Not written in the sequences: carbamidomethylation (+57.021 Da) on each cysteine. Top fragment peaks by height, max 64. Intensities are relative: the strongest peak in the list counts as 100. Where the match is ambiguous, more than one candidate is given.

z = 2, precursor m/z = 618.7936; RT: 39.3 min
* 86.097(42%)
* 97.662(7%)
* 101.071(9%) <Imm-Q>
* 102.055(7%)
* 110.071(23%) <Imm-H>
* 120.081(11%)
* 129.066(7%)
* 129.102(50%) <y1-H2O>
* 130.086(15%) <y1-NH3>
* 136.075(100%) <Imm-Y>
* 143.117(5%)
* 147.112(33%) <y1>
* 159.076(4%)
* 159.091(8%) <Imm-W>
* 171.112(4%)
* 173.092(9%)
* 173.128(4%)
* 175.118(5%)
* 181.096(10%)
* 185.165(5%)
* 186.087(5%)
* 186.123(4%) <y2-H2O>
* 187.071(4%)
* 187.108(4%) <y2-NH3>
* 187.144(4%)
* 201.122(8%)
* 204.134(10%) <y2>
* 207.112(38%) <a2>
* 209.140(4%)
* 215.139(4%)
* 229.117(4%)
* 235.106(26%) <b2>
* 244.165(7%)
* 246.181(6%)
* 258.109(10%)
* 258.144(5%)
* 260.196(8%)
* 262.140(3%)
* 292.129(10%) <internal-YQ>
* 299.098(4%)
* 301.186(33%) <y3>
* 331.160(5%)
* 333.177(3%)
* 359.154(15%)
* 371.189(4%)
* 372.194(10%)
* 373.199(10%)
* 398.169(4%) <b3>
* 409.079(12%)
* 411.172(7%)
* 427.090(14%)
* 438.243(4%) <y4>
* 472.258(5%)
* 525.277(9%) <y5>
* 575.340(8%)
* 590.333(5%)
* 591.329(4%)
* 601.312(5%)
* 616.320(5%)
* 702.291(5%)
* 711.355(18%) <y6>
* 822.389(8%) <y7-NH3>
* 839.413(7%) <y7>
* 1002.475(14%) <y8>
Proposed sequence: YAYQWSHPGK (99%)
Modifications: none
Formula: C59H77N15O15
Theoretical neutral mass: 1235.5724 Da
Cleavages seen: 8 of 9
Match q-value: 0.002
Observed mass: 1235.573 Da
Order not shown by the fragments: Y1-A2

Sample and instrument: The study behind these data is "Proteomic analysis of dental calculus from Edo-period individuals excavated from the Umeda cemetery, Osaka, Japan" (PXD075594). The sample: organism: Homo sapiens; material: dental calculus (archaeological). Protease: trypsin. Run on Q Exactive Plus, fragmented with HCD.